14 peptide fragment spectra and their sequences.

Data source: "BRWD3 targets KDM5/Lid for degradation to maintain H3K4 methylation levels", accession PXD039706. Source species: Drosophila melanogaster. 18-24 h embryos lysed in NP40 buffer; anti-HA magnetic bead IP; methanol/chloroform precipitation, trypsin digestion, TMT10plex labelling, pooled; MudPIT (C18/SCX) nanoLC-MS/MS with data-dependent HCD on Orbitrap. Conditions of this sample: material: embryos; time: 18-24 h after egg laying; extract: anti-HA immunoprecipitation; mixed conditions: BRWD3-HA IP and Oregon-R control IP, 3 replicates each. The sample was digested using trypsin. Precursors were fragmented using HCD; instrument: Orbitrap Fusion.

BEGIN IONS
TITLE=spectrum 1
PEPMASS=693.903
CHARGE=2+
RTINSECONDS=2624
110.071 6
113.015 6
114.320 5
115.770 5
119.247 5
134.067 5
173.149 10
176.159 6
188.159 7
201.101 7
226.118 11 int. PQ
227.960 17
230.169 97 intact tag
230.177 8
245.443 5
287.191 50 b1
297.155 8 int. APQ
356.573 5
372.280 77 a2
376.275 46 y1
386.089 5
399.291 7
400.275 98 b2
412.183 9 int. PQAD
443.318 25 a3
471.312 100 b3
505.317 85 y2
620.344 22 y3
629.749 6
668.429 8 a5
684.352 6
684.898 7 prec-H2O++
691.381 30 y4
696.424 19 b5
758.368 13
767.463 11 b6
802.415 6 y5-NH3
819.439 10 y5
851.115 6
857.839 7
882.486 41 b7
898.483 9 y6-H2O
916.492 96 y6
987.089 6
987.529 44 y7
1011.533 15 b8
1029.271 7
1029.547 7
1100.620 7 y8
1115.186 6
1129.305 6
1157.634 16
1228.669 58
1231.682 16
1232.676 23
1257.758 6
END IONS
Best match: [+229.1629]-GIAPQADEK[+229.1629], 99%

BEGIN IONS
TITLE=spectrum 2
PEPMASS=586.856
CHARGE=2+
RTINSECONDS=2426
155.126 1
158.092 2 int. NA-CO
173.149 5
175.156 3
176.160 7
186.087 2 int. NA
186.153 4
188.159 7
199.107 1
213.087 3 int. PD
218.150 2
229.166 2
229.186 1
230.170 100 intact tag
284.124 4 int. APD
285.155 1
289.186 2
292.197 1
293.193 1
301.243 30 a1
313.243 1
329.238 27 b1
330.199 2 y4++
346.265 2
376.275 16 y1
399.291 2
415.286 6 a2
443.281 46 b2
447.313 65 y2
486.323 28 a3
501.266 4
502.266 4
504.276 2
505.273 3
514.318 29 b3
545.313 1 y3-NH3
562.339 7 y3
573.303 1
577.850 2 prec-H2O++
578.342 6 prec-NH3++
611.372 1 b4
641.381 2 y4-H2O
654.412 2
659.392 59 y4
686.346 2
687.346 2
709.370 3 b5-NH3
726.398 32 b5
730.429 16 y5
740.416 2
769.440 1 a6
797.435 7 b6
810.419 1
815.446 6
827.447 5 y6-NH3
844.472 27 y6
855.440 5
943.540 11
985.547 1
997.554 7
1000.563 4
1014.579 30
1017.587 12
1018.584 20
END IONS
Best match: [+229.1629]-VNAPDAK[+229.1629], 99%

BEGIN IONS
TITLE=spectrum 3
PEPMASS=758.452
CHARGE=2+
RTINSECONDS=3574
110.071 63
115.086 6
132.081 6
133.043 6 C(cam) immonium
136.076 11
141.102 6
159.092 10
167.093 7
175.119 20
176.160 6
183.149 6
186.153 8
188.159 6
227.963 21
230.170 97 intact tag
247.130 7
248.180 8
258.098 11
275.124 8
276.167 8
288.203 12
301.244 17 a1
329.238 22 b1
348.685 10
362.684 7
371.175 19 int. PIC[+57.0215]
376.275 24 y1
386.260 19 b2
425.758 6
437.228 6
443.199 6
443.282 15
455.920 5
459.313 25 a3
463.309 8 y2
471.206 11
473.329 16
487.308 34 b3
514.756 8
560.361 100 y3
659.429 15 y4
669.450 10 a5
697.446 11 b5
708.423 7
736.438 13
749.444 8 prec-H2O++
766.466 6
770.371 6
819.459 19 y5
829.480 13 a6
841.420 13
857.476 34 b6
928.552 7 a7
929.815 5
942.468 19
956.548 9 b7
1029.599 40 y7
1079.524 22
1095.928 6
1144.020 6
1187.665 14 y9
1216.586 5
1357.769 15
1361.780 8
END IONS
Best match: [+229.1629]-VGTPIC[+57.0215]VPSK[+229.1629], 99%

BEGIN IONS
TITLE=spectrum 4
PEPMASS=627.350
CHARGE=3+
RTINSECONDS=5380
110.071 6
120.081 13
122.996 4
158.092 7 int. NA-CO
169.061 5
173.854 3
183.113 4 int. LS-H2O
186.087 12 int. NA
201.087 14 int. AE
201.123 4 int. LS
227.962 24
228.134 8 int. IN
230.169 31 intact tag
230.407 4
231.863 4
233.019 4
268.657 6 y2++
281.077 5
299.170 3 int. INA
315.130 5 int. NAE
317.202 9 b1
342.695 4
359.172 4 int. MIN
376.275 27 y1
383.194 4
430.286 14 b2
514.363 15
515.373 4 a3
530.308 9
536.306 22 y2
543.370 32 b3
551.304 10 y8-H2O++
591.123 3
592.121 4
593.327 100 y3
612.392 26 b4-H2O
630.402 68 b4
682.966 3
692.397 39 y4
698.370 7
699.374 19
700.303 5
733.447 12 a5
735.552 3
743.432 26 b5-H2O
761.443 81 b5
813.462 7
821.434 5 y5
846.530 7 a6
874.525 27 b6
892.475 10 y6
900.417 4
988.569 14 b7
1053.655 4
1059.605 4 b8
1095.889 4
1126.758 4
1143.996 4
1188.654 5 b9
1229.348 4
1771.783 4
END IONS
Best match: [+229.1629]-SILSMINAEVGC[+57.0215]K[+229.1629], 99%

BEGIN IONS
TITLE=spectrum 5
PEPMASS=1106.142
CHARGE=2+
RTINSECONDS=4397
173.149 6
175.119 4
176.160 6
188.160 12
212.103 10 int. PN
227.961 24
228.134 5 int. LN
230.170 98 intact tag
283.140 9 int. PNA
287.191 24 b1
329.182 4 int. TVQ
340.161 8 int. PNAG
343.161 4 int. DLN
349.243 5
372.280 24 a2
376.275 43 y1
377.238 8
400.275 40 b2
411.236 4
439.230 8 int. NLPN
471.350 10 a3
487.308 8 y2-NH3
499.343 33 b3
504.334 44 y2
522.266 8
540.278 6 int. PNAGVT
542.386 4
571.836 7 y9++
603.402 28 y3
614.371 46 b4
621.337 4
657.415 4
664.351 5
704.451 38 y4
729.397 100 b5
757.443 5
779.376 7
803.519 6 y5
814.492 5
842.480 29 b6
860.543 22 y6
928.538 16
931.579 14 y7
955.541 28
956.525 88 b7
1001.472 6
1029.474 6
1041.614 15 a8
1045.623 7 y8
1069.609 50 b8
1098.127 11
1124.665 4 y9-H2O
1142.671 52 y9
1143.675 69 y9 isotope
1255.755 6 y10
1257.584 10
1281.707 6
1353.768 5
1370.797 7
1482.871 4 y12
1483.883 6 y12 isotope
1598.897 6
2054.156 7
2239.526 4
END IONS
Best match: [+229.1629]-GLVDDLNLPNAGVTVQK[+229.1629], 99%

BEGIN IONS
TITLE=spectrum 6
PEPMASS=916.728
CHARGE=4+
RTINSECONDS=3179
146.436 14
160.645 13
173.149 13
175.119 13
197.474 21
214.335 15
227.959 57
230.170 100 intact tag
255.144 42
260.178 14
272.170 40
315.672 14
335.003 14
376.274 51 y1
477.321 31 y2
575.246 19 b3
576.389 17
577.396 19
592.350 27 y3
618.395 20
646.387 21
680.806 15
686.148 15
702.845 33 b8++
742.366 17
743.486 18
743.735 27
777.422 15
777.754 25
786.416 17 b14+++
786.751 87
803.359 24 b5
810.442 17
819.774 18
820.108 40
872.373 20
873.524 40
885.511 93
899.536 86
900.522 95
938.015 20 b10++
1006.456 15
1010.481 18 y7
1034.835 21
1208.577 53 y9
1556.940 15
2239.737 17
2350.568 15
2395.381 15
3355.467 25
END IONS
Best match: [+229.1629]-DDDVEK[+229.1629]EDLK[+229.1629]PQQEVPTSTDDDTK[+229.1629], 90%

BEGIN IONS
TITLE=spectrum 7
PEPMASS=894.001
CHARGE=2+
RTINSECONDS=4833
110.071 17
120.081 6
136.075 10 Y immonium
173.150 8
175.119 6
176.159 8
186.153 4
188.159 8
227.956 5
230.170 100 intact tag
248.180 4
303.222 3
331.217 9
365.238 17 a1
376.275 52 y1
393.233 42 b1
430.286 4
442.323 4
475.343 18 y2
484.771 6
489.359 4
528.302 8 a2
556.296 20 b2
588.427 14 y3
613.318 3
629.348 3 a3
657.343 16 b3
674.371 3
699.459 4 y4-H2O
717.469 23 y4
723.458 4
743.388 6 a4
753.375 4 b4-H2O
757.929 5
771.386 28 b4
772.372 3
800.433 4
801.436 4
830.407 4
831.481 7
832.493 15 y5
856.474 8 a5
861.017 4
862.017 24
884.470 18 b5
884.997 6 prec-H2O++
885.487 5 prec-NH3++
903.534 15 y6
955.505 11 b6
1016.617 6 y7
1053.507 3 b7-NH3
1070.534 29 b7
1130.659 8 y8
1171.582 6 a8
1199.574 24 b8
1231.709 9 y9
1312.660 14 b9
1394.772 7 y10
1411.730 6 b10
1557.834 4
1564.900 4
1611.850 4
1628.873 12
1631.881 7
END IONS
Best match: [+229.1629]-YYTNLADELVK[+229.1629], 99%

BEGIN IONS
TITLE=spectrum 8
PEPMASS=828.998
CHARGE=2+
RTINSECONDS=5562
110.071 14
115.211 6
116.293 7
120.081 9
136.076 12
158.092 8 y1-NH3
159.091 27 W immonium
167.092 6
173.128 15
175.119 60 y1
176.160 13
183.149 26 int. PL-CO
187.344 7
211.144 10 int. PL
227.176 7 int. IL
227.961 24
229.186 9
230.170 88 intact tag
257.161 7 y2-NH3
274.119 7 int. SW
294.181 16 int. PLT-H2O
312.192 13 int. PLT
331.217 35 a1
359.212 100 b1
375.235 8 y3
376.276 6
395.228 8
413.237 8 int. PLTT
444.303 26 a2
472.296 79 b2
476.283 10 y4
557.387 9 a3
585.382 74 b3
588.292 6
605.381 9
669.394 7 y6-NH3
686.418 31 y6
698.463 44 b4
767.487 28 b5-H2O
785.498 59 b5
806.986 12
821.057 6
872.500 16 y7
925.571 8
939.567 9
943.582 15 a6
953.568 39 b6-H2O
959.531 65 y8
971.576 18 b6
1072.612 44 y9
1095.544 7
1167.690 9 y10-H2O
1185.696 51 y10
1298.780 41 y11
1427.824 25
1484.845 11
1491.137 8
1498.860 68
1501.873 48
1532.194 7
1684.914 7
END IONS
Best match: [+229.1629]-EILISWPLTTVR, 99%

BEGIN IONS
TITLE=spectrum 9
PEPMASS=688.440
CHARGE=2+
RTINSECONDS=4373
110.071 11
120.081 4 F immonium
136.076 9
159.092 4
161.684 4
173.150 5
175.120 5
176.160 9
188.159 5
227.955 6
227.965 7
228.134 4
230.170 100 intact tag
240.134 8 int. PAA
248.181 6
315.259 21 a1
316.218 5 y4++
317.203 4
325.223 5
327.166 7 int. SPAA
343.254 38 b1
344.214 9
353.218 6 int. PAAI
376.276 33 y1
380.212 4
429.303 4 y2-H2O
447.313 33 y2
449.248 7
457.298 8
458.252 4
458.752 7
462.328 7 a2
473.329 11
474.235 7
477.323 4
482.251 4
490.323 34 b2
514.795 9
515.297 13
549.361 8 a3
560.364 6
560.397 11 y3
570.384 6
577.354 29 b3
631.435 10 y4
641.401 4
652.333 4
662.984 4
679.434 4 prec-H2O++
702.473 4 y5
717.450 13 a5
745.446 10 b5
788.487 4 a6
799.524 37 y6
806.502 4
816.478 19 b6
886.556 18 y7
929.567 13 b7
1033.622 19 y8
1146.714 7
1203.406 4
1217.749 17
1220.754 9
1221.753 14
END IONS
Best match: [+229.1629]-LFSPAAIAK[+229.1629], 99%

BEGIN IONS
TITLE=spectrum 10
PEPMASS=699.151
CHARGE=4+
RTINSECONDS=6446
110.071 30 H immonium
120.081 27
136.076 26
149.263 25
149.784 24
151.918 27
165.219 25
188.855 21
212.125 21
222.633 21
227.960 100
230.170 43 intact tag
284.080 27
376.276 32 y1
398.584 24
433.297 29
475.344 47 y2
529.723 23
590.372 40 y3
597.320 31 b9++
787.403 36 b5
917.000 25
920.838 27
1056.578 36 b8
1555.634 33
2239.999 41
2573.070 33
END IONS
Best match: [+229.1629]-EALEDIVGHLQSQLSIQLDVK[+229.1629], 90%

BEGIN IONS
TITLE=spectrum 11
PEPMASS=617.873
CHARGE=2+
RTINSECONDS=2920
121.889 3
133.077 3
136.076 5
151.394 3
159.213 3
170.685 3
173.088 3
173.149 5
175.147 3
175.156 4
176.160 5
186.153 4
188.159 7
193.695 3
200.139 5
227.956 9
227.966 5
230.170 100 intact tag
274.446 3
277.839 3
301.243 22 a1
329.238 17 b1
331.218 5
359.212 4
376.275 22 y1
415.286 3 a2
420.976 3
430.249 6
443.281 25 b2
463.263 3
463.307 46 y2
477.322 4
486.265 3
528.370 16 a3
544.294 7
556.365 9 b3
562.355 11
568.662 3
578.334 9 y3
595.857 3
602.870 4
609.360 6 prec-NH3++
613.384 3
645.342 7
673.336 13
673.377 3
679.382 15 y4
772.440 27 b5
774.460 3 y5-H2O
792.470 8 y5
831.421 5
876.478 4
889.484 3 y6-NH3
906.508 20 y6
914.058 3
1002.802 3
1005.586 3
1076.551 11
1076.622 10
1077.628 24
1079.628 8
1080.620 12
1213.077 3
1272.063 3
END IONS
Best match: [+229.1629]-VNITDSK[+229.1629], 99%

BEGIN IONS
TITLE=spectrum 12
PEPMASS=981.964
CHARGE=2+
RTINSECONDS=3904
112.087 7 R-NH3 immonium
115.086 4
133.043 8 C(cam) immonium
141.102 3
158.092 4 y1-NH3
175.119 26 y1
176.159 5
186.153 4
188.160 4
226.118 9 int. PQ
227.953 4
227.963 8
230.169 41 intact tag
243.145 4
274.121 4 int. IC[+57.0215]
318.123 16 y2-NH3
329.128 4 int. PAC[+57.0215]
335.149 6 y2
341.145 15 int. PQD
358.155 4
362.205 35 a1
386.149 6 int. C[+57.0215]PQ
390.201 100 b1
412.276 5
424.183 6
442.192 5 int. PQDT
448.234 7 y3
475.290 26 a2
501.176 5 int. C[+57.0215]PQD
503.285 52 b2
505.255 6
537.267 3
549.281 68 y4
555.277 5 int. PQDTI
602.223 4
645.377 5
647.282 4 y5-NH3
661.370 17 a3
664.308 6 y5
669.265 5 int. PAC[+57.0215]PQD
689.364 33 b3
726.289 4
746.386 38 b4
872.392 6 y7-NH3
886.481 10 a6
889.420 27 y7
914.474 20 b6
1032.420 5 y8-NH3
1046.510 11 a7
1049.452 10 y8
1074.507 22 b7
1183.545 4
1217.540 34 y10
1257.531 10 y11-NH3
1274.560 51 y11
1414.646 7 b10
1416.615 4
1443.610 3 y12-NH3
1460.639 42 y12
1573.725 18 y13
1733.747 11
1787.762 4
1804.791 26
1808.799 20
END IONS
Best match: [+229.1629]-C[+57.0215]IWGPAC[+57.0215]PQDTIC[+57.0215]R, 99%

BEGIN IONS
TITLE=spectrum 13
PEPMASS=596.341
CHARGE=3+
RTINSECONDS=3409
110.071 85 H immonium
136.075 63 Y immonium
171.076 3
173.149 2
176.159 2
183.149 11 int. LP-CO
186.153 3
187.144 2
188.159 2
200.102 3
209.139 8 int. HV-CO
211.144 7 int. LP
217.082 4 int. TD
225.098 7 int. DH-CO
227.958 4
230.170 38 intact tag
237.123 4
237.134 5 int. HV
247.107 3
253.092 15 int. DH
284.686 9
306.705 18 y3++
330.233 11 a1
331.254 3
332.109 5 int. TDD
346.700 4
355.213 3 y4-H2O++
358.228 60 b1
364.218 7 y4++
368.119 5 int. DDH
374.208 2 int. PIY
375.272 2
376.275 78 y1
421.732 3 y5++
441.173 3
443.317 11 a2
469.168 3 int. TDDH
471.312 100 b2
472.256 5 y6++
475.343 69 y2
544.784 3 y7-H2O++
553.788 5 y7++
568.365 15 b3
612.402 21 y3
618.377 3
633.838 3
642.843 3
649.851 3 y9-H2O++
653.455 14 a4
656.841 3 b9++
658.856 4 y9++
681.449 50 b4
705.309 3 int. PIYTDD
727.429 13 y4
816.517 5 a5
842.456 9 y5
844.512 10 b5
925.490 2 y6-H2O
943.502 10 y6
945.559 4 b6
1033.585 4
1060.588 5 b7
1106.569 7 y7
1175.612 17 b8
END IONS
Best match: [+229.1629]-QLPIYTDDHVK[+229.1629], 99%

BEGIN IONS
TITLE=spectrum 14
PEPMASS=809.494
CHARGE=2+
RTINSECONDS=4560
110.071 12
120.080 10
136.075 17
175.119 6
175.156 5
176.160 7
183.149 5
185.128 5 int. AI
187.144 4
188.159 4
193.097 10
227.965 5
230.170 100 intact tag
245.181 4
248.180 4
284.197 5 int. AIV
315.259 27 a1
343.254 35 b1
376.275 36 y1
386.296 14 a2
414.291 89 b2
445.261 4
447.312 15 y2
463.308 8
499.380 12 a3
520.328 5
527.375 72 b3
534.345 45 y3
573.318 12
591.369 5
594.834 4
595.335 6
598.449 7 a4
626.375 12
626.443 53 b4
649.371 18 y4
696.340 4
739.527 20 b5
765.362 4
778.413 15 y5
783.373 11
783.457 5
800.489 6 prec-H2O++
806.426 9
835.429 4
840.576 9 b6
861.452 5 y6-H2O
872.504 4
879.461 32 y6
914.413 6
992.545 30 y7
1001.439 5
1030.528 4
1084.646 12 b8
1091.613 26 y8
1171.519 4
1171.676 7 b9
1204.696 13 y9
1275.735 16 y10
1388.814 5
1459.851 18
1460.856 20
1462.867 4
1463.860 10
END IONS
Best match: [+229.1629]-LAIVLTEDSAK[+229.1629], 99%